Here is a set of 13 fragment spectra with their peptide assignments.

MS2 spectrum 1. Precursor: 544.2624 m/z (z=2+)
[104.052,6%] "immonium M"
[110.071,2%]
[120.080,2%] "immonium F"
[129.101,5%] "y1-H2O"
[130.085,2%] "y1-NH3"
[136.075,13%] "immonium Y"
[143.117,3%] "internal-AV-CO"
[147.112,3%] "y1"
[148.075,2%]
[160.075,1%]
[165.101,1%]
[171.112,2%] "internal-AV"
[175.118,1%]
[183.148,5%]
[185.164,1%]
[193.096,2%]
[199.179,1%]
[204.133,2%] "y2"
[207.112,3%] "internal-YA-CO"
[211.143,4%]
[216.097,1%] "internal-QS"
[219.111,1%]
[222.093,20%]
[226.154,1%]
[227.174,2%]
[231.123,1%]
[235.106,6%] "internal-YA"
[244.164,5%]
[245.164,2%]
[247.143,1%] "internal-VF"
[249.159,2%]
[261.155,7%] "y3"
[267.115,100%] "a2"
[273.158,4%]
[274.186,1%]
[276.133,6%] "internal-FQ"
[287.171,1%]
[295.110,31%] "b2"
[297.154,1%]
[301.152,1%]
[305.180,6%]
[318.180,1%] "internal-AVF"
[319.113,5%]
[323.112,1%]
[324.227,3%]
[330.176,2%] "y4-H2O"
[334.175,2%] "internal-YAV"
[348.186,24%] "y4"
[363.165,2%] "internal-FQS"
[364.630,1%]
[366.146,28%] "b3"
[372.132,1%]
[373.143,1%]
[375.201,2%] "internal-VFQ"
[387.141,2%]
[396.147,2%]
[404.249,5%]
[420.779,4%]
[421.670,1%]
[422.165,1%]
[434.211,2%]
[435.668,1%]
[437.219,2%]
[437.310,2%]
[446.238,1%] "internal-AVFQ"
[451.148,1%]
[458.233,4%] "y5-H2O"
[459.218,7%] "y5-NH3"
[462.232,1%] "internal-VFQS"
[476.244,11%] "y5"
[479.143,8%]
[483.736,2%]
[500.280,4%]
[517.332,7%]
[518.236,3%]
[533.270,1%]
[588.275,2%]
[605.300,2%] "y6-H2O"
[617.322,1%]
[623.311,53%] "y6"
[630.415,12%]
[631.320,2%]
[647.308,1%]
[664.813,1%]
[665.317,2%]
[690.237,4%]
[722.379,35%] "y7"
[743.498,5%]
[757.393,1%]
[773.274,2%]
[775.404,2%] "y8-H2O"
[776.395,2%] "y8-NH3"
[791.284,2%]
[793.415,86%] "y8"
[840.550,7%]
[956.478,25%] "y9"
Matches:
* MYAVFQSGGK | 99%

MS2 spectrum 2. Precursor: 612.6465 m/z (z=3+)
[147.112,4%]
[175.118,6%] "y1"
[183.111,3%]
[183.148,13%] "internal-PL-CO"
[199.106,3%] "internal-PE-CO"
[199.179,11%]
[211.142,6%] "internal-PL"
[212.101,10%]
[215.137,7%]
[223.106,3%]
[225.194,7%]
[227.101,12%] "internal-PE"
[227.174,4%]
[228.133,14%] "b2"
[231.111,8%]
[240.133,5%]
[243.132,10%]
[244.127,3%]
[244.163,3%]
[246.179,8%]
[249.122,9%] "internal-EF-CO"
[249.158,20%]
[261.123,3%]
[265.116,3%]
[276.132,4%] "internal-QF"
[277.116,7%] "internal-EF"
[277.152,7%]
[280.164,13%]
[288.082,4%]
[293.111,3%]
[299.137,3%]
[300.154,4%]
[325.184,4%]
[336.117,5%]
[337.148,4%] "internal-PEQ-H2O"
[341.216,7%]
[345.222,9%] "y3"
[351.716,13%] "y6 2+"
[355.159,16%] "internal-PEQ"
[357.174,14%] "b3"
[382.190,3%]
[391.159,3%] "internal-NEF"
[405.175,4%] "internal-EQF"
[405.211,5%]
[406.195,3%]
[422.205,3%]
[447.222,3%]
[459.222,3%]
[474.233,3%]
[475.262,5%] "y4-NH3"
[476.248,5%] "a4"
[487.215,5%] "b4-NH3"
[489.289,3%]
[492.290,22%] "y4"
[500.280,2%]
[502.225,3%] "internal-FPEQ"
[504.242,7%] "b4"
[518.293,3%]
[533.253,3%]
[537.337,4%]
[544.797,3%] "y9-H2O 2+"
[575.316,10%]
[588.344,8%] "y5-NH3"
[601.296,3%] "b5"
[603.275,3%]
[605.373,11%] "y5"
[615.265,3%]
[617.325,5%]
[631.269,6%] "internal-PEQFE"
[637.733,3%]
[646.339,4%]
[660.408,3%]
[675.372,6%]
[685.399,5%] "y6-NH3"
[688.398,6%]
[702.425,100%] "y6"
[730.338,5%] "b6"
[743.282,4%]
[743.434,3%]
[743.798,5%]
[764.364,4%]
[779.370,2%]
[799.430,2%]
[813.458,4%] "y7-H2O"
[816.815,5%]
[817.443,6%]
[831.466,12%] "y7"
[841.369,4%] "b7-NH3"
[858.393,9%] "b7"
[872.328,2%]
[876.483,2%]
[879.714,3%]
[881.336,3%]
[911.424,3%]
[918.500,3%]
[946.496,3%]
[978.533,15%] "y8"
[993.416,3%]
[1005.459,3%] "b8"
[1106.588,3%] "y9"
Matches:
* LNEFPEQFEPLFGLR | 99%

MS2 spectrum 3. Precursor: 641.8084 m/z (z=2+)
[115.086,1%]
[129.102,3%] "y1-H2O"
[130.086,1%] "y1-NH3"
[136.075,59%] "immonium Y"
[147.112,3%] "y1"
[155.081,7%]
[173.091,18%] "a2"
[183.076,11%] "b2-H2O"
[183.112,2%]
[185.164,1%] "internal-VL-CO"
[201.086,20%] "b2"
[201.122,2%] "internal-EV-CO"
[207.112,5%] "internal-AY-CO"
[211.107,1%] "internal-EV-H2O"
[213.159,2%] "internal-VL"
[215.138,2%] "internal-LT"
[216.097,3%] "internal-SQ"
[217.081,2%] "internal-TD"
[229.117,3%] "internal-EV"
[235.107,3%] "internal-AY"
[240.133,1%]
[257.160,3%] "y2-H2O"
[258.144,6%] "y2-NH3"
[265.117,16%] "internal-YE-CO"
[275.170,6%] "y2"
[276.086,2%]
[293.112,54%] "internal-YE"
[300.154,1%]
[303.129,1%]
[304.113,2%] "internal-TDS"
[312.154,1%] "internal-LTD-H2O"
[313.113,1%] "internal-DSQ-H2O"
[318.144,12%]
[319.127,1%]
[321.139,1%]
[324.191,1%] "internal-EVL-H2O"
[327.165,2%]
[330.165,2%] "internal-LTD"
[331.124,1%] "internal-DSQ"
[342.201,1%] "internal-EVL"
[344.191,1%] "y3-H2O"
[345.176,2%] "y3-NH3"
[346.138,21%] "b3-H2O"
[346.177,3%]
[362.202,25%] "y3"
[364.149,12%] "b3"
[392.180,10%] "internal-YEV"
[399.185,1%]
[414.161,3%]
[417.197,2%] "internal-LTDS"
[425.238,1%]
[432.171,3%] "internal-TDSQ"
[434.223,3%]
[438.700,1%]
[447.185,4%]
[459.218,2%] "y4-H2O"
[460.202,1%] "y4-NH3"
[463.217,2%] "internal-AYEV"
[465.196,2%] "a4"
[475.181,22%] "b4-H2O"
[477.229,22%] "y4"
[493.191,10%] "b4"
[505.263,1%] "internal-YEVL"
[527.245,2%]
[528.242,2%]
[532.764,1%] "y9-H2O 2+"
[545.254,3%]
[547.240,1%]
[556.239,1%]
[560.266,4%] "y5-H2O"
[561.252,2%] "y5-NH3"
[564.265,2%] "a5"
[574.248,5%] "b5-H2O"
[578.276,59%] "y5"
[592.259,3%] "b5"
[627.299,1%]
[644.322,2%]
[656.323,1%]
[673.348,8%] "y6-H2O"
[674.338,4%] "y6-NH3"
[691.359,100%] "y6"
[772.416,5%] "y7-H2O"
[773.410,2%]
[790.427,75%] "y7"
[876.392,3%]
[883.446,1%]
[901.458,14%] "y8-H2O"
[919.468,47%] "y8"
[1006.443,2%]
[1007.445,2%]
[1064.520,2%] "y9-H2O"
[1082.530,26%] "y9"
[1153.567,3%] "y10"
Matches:
* EAYEVLTDSQK | 99%

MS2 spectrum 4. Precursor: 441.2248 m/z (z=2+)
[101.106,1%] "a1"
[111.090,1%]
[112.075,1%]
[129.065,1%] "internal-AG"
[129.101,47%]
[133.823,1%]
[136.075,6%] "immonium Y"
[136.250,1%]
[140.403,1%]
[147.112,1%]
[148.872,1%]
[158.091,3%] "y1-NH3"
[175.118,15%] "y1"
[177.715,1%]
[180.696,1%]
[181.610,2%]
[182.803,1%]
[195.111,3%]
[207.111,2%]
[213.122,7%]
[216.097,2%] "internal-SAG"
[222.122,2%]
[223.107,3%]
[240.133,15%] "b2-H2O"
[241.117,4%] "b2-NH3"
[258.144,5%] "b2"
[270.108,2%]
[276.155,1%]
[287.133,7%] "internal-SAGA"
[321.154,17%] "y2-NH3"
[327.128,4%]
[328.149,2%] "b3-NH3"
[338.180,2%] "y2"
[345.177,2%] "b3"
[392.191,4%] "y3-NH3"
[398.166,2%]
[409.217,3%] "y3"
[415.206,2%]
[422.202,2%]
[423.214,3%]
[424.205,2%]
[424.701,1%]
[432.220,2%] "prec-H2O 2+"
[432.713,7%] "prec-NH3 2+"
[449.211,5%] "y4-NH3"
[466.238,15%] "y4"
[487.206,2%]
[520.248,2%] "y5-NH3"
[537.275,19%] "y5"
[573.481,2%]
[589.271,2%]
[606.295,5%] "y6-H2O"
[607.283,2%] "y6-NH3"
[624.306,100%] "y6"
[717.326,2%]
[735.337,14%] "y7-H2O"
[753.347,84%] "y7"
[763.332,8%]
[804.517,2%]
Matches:
* KESAGAYR | 99%

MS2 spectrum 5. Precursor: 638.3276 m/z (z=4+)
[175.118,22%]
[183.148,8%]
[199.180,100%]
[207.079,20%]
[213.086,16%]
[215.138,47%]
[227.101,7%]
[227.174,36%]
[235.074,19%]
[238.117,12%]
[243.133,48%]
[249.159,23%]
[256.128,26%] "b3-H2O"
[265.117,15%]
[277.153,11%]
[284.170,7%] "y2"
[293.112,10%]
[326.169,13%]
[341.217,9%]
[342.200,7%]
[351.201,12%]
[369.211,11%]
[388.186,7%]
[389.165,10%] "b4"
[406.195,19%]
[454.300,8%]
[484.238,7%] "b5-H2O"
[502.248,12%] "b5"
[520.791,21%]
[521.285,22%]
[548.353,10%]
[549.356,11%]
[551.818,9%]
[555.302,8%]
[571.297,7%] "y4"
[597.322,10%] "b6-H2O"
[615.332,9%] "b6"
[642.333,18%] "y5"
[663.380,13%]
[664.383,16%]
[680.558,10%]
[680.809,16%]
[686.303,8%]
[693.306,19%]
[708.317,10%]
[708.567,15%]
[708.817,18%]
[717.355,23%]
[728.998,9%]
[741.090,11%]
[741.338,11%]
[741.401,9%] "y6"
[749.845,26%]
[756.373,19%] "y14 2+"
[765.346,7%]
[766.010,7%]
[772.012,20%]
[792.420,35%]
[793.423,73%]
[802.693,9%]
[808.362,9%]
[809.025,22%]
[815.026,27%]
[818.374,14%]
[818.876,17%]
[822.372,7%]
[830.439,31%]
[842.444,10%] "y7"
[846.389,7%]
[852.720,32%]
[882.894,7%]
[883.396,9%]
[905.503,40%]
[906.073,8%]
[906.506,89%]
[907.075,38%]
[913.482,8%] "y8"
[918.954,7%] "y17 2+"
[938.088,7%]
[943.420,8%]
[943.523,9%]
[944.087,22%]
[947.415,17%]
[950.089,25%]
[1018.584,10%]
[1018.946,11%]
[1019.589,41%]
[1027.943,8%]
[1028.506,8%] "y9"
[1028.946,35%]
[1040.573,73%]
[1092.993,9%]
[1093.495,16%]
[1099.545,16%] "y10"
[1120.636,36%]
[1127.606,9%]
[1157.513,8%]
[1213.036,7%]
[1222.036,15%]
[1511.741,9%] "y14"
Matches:
* SSVDILVPDLPESVADATVATWHK | 90%

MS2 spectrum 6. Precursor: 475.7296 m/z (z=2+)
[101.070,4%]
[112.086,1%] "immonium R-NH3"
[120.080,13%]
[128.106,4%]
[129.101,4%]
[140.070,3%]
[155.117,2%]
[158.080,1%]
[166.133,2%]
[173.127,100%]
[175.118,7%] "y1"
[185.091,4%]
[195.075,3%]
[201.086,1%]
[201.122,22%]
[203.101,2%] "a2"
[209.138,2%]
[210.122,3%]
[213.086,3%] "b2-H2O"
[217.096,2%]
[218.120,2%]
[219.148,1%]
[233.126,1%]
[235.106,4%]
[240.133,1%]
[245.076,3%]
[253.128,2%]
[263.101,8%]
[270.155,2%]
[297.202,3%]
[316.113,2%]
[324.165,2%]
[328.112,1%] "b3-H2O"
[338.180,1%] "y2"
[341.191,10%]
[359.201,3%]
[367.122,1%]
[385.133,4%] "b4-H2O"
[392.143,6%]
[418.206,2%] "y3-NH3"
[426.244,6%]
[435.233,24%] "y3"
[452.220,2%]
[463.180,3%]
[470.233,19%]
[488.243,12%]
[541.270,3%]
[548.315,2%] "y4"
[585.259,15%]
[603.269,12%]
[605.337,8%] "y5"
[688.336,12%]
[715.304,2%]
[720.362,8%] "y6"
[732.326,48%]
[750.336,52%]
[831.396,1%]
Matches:
* ETDGLPYR | 90%

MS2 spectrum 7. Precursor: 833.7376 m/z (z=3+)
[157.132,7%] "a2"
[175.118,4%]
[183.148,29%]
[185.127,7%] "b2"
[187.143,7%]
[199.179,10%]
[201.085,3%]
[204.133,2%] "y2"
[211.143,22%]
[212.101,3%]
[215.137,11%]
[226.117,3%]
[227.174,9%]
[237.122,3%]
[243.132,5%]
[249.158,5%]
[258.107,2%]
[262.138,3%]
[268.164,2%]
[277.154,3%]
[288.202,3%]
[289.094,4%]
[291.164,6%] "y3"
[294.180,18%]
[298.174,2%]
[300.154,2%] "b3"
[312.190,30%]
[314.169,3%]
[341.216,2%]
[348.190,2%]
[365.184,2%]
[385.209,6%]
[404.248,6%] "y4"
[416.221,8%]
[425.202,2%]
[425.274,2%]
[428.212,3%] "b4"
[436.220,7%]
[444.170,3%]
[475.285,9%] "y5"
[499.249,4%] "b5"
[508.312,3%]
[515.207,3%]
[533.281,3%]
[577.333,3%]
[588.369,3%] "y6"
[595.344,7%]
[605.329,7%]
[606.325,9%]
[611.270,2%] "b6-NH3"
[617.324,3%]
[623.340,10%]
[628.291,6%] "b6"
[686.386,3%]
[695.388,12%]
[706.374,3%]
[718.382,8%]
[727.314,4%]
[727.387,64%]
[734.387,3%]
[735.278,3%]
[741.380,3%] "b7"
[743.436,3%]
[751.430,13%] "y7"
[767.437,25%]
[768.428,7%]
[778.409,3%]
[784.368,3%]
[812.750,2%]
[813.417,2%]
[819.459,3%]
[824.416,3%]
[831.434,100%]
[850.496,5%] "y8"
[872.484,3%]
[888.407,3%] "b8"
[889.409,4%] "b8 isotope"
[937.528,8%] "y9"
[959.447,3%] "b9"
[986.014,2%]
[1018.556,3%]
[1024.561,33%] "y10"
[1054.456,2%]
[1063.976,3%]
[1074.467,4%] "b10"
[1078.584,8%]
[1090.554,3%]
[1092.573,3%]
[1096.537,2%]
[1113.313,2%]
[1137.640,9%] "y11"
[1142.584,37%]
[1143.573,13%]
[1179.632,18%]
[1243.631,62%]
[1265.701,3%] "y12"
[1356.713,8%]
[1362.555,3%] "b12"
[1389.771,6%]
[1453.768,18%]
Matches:
* AIDQAELM(ox)ADC(cam)QISSVYLALSGK | 99%

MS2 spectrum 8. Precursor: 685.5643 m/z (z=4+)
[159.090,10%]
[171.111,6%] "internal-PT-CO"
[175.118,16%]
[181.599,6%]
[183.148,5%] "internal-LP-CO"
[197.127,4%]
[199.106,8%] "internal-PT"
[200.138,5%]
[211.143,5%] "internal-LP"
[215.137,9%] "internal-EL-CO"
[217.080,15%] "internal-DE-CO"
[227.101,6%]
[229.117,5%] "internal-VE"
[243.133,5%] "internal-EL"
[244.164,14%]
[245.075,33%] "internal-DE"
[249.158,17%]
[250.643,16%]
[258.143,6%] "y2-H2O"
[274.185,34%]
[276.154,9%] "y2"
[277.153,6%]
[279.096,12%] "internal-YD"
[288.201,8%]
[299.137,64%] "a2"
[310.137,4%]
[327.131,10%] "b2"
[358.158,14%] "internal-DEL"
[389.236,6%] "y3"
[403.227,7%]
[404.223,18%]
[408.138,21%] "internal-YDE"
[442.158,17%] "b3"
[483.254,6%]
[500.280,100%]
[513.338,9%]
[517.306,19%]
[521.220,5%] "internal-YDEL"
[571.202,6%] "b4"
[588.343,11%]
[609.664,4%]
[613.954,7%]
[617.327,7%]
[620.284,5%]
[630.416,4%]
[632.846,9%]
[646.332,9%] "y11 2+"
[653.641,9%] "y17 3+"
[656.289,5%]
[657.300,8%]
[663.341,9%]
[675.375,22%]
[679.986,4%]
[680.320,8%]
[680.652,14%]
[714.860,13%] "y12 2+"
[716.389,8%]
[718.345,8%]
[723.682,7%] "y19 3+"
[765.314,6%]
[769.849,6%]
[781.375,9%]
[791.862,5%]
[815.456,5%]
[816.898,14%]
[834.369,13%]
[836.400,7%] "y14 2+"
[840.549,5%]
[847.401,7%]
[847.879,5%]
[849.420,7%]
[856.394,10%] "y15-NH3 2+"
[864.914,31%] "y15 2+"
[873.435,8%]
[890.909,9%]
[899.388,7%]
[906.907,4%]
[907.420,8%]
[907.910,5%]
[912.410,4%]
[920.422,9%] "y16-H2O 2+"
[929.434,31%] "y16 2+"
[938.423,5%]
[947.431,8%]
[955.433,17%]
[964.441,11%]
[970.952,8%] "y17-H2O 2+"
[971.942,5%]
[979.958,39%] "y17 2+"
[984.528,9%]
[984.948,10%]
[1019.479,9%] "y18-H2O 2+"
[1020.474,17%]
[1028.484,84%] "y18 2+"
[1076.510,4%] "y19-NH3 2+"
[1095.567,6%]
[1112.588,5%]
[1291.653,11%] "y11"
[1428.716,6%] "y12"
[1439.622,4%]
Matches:
* YYDELPTEGNEHGQAFRDVELEK | 99%

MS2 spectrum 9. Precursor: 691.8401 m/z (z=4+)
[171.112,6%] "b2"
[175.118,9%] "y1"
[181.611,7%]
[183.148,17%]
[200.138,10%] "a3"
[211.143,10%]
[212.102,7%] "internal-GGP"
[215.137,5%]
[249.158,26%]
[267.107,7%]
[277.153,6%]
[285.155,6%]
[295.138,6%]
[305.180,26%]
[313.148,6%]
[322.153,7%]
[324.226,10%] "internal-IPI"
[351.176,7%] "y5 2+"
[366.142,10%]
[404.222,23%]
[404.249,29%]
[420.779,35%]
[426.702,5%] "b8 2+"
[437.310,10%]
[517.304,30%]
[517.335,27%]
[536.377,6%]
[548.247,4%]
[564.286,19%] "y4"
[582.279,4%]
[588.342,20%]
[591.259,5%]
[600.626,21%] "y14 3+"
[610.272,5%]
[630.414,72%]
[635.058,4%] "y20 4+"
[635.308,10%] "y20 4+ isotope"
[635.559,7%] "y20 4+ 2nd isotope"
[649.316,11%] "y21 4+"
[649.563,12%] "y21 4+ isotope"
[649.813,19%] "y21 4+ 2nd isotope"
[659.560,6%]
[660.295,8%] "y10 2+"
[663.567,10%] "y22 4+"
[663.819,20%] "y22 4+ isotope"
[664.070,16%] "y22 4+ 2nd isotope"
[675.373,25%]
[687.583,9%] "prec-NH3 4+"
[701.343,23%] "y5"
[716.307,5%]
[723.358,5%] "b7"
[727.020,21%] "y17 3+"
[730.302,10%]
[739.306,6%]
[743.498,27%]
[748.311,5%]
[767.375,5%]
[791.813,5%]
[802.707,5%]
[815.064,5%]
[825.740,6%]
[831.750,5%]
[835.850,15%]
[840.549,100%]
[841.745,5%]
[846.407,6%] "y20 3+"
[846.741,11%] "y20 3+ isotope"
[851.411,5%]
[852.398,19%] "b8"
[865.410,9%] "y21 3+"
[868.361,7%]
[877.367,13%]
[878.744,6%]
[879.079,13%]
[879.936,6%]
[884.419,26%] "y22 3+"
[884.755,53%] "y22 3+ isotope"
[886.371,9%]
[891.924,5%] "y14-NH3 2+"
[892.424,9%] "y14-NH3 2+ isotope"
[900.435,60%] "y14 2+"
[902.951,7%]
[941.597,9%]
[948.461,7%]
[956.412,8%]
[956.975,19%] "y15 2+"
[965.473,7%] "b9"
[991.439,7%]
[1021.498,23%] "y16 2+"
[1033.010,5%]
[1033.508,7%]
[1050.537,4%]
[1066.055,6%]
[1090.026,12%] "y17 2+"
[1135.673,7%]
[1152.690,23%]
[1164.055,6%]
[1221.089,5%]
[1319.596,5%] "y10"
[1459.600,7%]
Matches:
* LGGPNFHEIPINRPTC(cam)PYHNFQR | 99%

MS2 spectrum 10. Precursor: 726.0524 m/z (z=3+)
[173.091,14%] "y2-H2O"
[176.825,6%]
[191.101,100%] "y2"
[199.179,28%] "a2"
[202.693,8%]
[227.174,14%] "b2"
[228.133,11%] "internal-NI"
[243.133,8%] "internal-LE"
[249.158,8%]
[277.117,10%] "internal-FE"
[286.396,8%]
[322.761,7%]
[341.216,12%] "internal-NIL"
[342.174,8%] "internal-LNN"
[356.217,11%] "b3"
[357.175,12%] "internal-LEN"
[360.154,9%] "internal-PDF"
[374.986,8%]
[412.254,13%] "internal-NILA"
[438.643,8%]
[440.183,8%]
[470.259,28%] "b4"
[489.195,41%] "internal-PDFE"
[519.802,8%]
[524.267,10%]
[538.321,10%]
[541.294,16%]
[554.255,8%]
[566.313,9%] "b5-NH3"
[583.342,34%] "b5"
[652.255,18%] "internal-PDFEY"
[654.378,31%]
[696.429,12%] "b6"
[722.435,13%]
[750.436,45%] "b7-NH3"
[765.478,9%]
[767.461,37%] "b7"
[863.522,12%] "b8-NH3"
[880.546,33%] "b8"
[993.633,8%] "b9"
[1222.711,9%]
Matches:
* LLENILALLNNPDFEYITA | 99%

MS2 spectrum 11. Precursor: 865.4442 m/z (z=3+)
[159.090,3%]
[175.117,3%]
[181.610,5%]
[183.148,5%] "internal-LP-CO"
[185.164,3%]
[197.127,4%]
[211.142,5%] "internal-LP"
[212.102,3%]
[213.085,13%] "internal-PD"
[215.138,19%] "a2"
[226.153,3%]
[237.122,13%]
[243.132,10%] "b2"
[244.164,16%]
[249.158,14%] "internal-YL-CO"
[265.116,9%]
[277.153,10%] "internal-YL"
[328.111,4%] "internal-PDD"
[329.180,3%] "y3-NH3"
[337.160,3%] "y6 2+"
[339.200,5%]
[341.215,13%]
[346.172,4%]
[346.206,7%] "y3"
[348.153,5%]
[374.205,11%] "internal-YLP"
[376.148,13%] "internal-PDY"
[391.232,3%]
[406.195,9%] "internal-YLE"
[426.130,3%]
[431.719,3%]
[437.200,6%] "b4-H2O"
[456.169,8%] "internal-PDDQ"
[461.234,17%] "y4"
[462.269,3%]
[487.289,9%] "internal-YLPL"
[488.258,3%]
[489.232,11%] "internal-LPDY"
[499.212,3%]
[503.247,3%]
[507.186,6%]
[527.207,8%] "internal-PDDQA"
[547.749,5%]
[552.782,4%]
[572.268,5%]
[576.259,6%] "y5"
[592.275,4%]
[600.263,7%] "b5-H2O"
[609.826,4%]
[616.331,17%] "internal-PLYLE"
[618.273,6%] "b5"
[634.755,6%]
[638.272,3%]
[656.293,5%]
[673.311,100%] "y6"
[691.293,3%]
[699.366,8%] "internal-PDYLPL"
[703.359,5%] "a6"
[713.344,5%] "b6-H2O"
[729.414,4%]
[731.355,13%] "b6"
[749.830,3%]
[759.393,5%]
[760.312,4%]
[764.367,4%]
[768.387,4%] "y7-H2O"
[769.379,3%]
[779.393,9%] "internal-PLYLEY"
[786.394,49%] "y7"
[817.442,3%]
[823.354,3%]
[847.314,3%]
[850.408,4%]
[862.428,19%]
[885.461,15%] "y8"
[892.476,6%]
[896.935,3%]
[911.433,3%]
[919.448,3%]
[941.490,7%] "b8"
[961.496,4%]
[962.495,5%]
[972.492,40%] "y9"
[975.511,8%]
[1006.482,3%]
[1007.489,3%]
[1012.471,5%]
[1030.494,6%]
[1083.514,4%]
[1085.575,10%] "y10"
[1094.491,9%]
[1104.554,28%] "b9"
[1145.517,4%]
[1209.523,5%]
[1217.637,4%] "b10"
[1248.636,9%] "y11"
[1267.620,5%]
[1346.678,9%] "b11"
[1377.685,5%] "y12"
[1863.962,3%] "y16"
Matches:
* ELPDYLPLYLEYLSVLPDDQAK | 99%

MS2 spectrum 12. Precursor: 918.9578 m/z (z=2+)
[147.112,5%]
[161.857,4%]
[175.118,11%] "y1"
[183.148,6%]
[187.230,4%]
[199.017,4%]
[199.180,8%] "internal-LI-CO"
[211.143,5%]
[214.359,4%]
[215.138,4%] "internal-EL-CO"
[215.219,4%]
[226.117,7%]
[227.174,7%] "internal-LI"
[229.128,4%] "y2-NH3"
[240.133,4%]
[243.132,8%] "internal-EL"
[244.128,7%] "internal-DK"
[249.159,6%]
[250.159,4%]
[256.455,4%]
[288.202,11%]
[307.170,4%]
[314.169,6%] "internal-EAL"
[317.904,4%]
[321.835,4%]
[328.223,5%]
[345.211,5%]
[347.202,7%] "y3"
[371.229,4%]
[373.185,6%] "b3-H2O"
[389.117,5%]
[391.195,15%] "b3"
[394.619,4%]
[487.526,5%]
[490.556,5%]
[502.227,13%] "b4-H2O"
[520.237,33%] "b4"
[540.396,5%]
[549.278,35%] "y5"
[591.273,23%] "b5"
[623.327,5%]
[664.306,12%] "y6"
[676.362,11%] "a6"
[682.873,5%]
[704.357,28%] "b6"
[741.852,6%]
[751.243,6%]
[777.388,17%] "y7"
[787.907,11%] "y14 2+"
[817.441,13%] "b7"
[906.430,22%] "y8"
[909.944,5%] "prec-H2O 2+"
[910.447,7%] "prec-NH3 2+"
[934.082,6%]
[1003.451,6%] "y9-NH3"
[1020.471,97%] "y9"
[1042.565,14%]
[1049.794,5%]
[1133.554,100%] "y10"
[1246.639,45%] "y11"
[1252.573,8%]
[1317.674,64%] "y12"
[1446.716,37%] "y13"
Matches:
* FDKEALINELDAMTAR | 99%

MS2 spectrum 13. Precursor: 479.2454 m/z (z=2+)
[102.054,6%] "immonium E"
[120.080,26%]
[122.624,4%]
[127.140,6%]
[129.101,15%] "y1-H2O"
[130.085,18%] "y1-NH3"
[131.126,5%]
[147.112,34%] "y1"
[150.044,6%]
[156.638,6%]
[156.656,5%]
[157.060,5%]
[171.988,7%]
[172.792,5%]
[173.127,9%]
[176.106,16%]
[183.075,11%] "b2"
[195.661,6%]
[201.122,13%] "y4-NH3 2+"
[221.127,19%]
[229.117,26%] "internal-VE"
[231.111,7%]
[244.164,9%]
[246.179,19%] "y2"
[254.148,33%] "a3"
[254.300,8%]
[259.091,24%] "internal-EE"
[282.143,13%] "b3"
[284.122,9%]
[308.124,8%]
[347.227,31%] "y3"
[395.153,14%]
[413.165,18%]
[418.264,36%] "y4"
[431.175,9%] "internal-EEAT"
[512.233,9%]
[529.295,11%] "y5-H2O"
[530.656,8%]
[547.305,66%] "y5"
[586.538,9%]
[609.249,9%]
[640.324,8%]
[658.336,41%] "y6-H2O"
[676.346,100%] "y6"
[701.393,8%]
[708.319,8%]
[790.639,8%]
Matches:
* (pyro)-QAVEEATVK | 99%

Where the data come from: Enzymatic digestion was performed using trypsin. Precursors were fragmented using HCD; instrument: Orbitrap Fusion Lumos.